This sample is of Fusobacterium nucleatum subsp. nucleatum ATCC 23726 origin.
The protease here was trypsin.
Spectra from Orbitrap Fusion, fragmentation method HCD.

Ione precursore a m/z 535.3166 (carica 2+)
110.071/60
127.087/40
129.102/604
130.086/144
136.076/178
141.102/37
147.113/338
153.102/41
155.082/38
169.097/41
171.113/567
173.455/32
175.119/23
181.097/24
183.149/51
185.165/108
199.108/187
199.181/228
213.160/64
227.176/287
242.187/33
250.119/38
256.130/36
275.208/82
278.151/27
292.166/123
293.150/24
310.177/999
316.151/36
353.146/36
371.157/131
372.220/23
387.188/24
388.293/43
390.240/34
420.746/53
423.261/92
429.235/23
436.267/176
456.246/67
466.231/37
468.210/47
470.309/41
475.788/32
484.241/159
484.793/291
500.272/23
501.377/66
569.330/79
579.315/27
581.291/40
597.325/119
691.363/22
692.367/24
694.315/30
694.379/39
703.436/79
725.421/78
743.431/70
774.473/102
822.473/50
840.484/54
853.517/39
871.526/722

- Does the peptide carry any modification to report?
  No, there is none to report.

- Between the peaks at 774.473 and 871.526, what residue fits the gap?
  Observed difference: 97.053. Matching residue: proline (P). Residue mass: 97.053.

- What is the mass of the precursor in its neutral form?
  It comes to 1068.619 Da, via (m/z − 1.00728) × 2.

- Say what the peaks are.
  129.102 -> y1-H2O; 130.086 -> y1-NH3; 147.113 -> y1; 171.113 -> a2; 181.097 -> b2-H2O; 199.108 -> b2; 256.130 -> int PAS; 275.208 -> y2; 278.151 -> b3-H2O; 316.151 -> int SDL; 371.157 -> int PASD; 387.188 -> int ASDL; 388.293 -> y3; 429.235 -> int SDLL; 436.267 -> y8++; 468.210 -> int PPASD; 475.788 -> y9-H2O++; 484.241 -> int PASDL; 484.793 -> y9++; 501.377 -> y4; 581.291 -> int PPASDL; 597.325 -> int PASDLL; 703.436 -> y6; 774.473 -> y7; 853.517 -> y8-H2O; 871.526 -> y8

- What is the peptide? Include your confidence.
  TPPASDLLKK [0.99]